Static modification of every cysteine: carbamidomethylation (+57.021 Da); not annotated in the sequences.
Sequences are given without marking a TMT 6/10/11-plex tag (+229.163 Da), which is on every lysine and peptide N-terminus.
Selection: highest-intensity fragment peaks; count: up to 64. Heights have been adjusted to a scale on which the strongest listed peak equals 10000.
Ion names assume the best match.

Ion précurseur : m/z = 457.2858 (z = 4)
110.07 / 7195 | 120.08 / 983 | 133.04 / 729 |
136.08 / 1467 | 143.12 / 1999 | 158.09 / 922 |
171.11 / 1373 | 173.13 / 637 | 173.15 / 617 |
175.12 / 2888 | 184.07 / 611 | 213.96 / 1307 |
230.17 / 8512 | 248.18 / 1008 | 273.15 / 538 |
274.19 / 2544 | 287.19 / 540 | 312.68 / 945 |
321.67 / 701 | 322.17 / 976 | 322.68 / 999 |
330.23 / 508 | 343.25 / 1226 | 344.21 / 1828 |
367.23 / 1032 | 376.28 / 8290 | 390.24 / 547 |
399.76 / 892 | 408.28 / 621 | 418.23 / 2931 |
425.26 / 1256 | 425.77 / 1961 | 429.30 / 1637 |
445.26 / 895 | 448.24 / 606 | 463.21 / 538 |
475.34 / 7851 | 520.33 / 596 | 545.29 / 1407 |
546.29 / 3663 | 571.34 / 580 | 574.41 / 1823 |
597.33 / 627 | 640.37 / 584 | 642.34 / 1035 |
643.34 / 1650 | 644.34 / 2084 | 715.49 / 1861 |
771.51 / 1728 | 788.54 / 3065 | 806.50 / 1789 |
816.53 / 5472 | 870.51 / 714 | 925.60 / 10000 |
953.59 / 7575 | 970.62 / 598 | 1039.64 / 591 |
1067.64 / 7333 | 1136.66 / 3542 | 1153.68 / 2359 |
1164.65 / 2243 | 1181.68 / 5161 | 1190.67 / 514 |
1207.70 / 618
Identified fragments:
110.07,imm H
143.12,internal-AV-CO
171.11,internal-AV
230.17,whole tag
376.28,y1
399.76,b3-H2O²⁺
475.34,y2
574.41,y3
715.49,b2
788.54,a3
816.53,b3
925.60,a4
953.59,b4
1039.64,a5
1067.64,b5
1153.68,a6
1164.65,b6-NH3
1181.68,b6
Sequence: KQTHNNAVVK (very strong)
PTMs: only the fixed ones | Theoretical neutral mass: 1825.1143 Da | Bonds covered: 8 of 9 | From protein: Hexokinase-1 (HK1, P19367) | Neutral mass: 1825.114 Da | Stretches of unproven order: K1-Q2

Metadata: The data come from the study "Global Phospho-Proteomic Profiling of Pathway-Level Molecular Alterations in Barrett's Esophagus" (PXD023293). Organism: Homo sapiens. Conditions of this sample: material: esophageal biopsy; multiplexed: Barrett's esophagus, paired adjacent normal and non-Barrett's control biopsies. The proteins were cleaved with trypsin. Mass spectrometer: Q Exactive HF-X. Fragment peaks have been charge-reduced to 1+ wherever their charge could be determined.